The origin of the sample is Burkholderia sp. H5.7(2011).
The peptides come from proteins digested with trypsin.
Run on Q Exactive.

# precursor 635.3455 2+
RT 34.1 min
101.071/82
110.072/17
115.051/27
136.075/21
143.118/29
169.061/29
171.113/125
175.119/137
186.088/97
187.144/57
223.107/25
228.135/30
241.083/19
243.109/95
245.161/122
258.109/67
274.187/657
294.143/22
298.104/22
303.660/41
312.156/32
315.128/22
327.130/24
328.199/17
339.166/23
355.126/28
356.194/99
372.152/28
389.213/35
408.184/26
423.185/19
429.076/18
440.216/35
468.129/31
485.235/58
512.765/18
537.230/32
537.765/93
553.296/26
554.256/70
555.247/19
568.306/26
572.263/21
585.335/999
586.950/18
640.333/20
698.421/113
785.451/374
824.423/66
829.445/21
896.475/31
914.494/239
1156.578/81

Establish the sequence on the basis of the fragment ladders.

Precursor record: m/z 635.3455 | charge 2+ | neutral mass 1268.676 Da.

y-ion series, C-terminus onward, starting at 19.018 (water plus a proton):
y1 175.119: +156.101 = R
y2 274.187: +99.068 = V
y3 389.213: +115.026 = D
y5 585.335: +196.122 = a gap consistent with P + V
y6 698.421: +113.086 = L/I
y7 785.451: +87.030 = S
y8 914.494: +129.043 = E
From the last y ion to the intact peptide (MH+): 355.19 = a stretch of undetermined residues

b-ion series, N-terminus onward, starting at 1.007 (a proton):
b2 171.113: +170.106 = a gap consistent with A + V, or G + L/I
b3 228.135: +57.022 = G
b4 356.194: +128.059 = Q
b5 485.235: +129.041 = E
b6 572.263: +87.028 = S

That gives (170.106 Da)GQESL(196.122 Da)DVR; these steps do not settle the rest. Mass does not tell L from I, so L stands for either.

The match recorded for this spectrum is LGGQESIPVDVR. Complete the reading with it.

LG weighs 170.106, for the gap of 170.106.
PV weighs 196.121, for the gap of 196.122.
The whole peptide comes to 1268.672 Da, against 1268.676 measured.

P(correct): 99%
Annotated peaks: {"imm. Q": 101.071, "internal GG": 115.051, "a2": 143.118, "b2": 171.113, "y1": 175.119, "internal GQ": 186.088, "b3": 228.135, "internal GGQ": 243.109, "internal QE": 258.109, "y2": 274.187, "internal PVD": 312.156, "internal GQE": 315.128, "a4": 328.199, "b4-NH3": 339.166, "b4": 356.194, "internal GGQE": 372.152, "y3": 389.213, "b5": 485.235, "b6-H2O": 554.256, "b6-NH3": 555.247, "y5-NH3": 568.306, "b6": 572.263, "y5": 585.335, "y6": 698.421, "y7": 785.451, "y8-H2O": 896.475, "y8": 914.494}